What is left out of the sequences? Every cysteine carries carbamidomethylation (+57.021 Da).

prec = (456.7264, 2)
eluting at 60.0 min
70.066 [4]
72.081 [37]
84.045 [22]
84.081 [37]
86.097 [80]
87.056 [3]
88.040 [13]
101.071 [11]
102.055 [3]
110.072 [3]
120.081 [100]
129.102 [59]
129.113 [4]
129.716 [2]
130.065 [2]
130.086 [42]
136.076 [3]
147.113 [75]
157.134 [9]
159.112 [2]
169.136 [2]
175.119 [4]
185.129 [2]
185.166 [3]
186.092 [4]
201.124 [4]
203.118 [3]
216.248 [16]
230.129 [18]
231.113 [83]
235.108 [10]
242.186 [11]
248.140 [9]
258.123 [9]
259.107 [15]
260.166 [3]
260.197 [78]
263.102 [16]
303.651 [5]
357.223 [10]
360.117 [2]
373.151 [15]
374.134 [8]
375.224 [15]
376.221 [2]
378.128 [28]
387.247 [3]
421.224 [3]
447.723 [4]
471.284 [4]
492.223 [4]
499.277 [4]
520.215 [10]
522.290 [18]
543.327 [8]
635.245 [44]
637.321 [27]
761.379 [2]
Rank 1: QFDFDIK 99%
Mods: none; Formula: C43H61N9O13; Calculated monoisotopic mass: 911.4389 Da; Mass error: -0.7 ppm; Matched intensity: 74%; Bond coverage: 5 of 6; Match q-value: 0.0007; From protein: Serine--tRNA ligase (serS, Q8DSB7); Residues: 132-138; Organism: Streptococcus mutans; Order not fixed by the main ion series: Q1-F2
Assignments: imm. Q-NH3 = 84.045; imm. K-NH3 = 84.081; imm. L/I = 86.097; imm. D = 88.040; a1 = 101.071; imm. F = 120.081; y1-H2O = 129.102; y1-NH3 = 130.086; y1 = 147.113; int FD-CO = 235.108; y2-H2O = 242.186; a2 = 248.140; b2-H2O = 258.123; b2-NH3 = 259.107; y2 = 260.197; int FD = 263.102; b3-H2O = 373.151; b3-NH3 = 374.134; y3 = 375.224; int DFD = 378.128; precursor-H2O++ = 447.723; b4-H2O = 520.215; y4 = 522.290; b5-H2O = 635.245; y5 = 637.321

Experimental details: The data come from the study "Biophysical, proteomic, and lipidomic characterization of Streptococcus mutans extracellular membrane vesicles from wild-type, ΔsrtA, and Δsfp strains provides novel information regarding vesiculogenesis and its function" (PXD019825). The sample comes from Streptococcus mutans serotype C. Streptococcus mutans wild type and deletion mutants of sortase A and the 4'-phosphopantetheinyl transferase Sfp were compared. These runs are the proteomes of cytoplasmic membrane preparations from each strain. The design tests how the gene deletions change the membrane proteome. The sample: material: cytoplasmic membrane; medium: Terleckyj defined medium; genotype: srtA deletion. The peptides come from proteins digested with trypsin. Run on Q Exactive HF.